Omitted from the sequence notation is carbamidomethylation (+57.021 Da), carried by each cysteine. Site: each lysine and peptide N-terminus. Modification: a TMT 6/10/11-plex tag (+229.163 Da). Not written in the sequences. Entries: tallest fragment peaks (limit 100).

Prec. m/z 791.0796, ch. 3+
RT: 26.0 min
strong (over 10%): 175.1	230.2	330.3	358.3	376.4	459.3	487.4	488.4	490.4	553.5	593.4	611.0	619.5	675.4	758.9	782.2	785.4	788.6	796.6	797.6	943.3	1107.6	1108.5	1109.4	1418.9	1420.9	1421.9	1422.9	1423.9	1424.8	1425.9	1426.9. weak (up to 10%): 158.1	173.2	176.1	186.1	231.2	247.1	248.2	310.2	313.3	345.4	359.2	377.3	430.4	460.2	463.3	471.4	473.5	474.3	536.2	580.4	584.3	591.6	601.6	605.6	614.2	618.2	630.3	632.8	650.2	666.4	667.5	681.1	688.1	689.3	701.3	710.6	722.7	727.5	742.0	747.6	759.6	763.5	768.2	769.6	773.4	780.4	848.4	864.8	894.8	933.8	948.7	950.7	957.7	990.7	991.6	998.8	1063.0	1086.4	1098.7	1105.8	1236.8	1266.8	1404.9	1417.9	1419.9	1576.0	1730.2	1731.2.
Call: QEPPDPEEDKEENK
Certainty: almost certain, 99%
Formula: C93[13C]12H166N21[15N]3O37 | Error: +0.4 ppm | Bonds covered: 10 of 13 | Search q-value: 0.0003 | Source protein: Methyl-CpG-binding domain protein 1 (MBD1, Q9UIS9) | Position in protein: 539-552 | Neutral mass: 2370.217 Da | Residues the ladder does not order: P4-D5, P6-E7, K10-E11
Explained peaks:
788.6: y9 2+
487.4: b2
796.6: b5
943.3: y12 2+
358.3: b1
553.5: y5 2+
330.3: a1
459.3: a2
797.6: b5 iso1
490.4: y2
376.4: y1
675.4: y7 2+
619.5: y3
611.0: y6 2+
488.4: b2 iso1
785.4: precursor-H2O 3+
998.8: b13 2+ or y13-H2O 2+
310.2: y3 2+
584.3: b3
894.8: y11 2+
1576.0: y9
359.2: b1 iso1
1105.8: y5

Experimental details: The material is from Homo sapiens. Protein cleavage by trypsin. Mass spectrometer Orbitrap Fusion, fragmentation HCD. Low-resolution MS/MS; allow 0.5 m/z on fragment masses.